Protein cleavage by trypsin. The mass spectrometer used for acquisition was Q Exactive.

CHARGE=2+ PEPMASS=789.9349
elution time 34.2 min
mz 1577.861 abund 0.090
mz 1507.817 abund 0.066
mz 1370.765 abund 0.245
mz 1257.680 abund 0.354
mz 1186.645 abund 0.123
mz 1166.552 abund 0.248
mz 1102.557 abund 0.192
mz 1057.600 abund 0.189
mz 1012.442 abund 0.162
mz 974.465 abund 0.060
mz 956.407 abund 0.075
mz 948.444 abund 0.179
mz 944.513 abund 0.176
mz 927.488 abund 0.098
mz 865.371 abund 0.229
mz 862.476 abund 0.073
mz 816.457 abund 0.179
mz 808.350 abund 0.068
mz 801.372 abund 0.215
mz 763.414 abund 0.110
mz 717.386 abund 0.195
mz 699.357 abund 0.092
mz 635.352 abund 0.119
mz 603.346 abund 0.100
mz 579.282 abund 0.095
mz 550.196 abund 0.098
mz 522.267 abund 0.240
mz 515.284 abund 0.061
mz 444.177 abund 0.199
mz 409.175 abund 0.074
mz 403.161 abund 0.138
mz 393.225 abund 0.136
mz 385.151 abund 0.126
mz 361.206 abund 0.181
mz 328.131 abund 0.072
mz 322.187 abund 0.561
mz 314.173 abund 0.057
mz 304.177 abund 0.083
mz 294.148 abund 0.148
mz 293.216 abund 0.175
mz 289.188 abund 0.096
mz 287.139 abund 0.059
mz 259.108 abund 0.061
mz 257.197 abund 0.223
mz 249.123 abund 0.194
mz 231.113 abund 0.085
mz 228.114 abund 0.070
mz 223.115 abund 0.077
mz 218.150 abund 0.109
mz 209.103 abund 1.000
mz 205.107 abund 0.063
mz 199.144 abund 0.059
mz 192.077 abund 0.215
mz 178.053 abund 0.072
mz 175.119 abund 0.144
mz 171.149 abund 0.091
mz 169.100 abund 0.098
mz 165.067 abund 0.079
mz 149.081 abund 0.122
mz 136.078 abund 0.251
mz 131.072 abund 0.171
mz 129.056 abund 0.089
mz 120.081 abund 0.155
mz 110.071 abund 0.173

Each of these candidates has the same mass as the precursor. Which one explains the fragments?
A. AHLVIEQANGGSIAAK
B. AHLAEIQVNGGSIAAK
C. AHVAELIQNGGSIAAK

B

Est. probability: 99%
Marked peaks: 209.103 [b2], 322.187 [b3], 1257.680 [y13], 1370.765 [y14], 522.267 [b5], 717.386 [y8], 1057.600 [y11], 816.457 [y9], 944.513 [y10], 110.071 [imm H], 393.225 [b4], 1186.645 [y12], 635.352 [b6], 763.414 [b7], 218.150 [y2], 603.346 [y7], 927.488 [y10-NH3], 289.188 [y3], 304.177 [b3-H2O], 862.476 [b8], 1507.817 [y15], 314.173 [int. LAE]
Probably co-isolated: EFSGM[Oxidation]FGGGDGLDM[Oxidation]K [z=2] - 294.148 [y2], 409.175 [y3], 579.282 [y5], 808.350 [y8], 865.371 [y9], 1012.442 [y10]